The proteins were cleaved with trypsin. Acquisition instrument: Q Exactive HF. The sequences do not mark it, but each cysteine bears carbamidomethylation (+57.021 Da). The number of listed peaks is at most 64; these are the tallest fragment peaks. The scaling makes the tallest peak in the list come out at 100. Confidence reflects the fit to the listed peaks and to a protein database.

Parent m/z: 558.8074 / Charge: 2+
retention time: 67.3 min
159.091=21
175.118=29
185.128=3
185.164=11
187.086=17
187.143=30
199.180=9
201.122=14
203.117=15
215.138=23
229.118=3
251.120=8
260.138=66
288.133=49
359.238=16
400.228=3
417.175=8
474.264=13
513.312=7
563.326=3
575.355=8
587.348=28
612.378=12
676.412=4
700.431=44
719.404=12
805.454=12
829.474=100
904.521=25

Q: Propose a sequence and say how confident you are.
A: TWEILDALR
How sure: 99%

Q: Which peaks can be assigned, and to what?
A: {"y1": 175.118, "y3": 359.238, "y4": 474.264, "y5": 587.348, "y6": 700.431, "y7": 829.474, "b2": 288.133, "b3": 417.175, "a2": 260.138, "int. AL": 185.128, "int. LD-28": 201.122, "int. LD": 229.118, "imm. W": 159.091}

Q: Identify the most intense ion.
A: You are looking at y7 at m/z 829.474, which corresponds to the last 7 residues (EILDALR), charge 1+.

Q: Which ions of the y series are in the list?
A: y1, y3, y4, y5, y6 and y7.

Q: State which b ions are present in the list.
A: b2 and b3.

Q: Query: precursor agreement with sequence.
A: Calc. m/z 558.8060, error +2.4 ppm.